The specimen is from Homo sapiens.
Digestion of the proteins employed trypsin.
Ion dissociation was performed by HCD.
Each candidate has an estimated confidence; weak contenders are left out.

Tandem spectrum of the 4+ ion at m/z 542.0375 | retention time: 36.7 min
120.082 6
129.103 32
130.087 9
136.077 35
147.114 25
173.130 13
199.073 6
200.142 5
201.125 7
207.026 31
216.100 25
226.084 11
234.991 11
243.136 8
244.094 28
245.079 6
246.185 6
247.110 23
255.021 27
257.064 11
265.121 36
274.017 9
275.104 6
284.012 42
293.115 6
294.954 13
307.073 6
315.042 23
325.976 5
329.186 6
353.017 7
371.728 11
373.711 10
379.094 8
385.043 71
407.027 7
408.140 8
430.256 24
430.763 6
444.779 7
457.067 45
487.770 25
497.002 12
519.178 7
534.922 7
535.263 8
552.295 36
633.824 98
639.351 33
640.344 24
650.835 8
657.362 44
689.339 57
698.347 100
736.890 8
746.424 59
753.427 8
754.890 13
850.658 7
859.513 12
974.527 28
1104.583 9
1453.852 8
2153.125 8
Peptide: AKLQESIEYEDLGKNNSVK, 99%
Elemental formula: C93H153N25O34 | Precursor mass error: +9.1 ppm | Share of listed intensity explained: 60% | Protein match: General transcription factor IIH subunit 1 (GTF2H1, P32780) | Species: Homo sapiens | Order taken from the database: A1-K2, L3-S6, G13-S17
Interpreted peaks: {"y1": 147.114, "y2": 246.185, "y7": 746.424, "y7++": 373.711, "y8": 859.513, "y8++": 430.256, "y9": 974.527, "y9++": 487.770, "y10++": 552.295, "y11++": 633.824, "y12++": 698.347, "y13++": 754.890, "b2": 200.142, "b6": 657.362, "b6++": 329.186, "y1-H2O": 129.103, "y1-NH3": 130.087, "y12-H2O++": 689.339, "b6-H2O": 639.351, "b6-NH3": 640.344, "b7-NH3": 753.427, "internal-SI-CO": 173.130, "internal-SI": 201.125, "internal-IE": 243.136, "internal-ED": 245.079, "internal-EY-CO": 265.121, "internal-EY-H2O": 275.104, "internal-EY": 293.115, "internal-YED": 408.140, "immonium Y": 136.077}